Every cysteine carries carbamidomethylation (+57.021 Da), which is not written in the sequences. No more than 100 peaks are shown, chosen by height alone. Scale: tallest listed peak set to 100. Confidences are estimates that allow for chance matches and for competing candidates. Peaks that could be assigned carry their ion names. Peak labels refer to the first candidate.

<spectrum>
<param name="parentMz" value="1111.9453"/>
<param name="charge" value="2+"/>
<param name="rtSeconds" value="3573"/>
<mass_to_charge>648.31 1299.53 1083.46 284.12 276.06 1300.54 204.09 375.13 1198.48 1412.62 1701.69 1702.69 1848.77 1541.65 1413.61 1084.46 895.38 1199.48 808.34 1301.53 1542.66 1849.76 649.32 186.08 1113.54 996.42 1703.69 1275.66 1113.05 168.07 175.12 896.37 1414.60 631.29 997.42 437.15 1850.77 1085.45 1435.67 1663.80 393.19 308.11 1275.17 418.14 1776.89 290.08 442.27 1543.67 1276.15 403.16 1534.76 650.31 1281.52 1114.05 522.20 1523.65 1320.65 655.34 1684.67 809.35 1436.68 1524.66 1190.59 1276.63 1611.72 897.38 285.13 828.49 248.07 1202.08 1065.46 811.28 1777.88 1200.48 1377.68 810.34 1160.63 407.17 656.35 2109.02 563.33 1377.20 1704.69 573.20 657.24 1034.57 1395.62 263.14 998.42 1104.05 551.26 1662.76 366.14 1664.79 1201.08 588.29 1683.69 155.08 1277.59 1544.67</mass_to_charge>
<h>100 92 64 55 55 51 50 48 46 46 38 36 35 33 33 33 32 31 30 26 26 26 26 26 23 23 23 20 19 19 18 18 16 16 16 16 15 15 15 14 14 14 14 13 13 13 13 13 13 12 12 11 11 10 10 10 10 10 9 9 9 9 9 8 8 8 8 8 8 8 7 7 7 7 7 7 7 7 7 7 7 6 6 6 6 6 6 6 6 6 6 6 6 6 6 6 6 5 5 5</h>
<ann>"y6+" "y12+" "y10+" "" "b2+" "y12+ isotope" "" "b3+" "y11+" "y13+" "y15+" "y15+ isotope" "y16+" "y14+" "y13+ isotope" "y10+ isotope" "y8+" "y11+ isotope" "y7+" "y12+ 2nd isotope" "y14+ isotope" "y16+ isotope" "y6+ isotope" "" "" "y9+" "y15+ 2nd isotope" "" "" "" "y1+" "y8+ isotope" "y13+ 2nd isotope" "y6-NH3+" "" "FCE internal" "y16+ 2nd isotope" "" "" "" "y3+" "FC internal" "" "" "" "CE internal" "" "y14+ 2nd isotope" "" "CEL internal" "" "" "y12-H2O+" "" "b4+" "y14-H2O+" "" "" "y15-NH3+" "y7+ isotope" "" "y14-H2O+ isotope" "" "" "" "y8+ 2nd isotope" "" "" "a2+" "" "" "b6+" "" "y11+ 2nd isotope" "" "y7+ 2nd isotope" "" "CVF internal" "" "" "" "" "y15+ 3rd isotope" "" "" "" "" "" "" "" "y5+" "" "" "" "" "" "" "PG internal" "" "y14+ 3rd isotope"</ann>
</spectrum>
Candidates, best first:
1) DCVFCELTDSTSCPGTSMR [confident, 99%]
Precursor mass error: +0.5 ppm
Matched intensity: 68%
Cleavages seen: 15 of 18
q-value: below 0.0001
Protein's organism: Ovis aries
Neutral mass: 2221.876 Da
Order not shown by the fragments: D1-C2, G15-T16, S17-M18

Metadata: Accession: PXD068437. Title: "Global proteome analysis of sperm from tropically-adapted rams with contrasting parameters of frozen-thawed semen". Sample organism: Ovis aries. Label-free shotgun proteomics of sperm from tropically adapted hair rams classified as high or low semen freezability based on the loss of post-thaw motility. Each ram contributed two pooled sperm samples, from odd- and even-numbered collection days, each run in technical duplicate. The aim was to find proteins linked to sperm cryotolerance. Conditions of this sample: strain: hair sheep. Peptides were generated by digestion with trypsin. Spectra from Q Exactive Plus.